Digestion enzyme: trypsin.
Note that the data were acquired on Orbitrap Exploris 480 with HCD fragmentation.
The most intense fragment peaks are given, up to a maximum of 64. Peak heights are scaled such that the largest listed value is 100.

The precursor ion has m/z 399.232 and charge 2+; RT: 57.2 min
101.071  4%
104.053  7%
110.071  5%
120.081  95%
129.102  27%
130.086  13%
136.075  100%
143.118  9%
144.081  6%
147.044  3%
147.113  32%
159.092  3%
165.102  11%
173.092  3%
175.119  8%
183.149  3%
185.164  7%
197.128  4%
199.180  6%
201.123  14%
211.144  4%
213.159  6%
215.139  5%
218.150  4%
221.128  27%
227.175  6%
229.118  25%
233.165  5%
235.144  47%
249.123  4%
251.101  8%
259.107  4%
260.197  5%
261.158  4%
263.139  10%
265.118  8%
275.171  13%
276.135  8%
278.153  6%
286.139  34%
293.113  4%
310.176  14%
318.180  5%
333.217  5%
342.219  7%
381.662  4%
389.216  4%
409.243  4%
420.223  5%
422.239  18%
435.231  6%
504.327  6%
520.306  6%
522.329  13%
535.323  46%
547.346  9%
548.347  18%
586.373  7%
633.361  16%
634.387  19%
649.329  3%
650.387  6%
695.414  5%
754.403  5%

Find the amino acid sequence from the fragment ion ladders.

Since the precursor at m/z 399.232 has charge 2+, its neutral mass is 796.449 Da.

Here is the y series, read from the C-terminus and starting from water plus a proton (19.018):
y1 147.113: +128.095 = K
y2 218.150: +71.037 = A
y3 275.171: +57.021 = G
y4 422.239: +147.068 = F
y5 535.323: +113.084 = L/I
y6 634.387: +99.064 = V
Last y ion to MH+: 163.07 = Y

Match = YVIFGAK, mass (calc.) = 796.448 Da. Note that the steps do not separate L from I.

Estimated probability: 0.99
Annotation:
- imm(Y), 136.075
- imm(F), 120.081
- a2, 235.144
- y5, 535.323
- y1, 147.113
- y1-18, 129.102
- y6, 634.387
- y4, 422.239
- y2-17, 201.123
- y3, 275.171
- y1-17, 130.086
- b2, 263.139
- internal-FGA, 276.135
- internal-VI-28, 185.164
- internal-VI, 213.159
- internal-IFG, 318.180
- internal-IF-28, 233.165
- internal-IFGA, 389.216
- internal-IF, 261.158
- y2, 218.150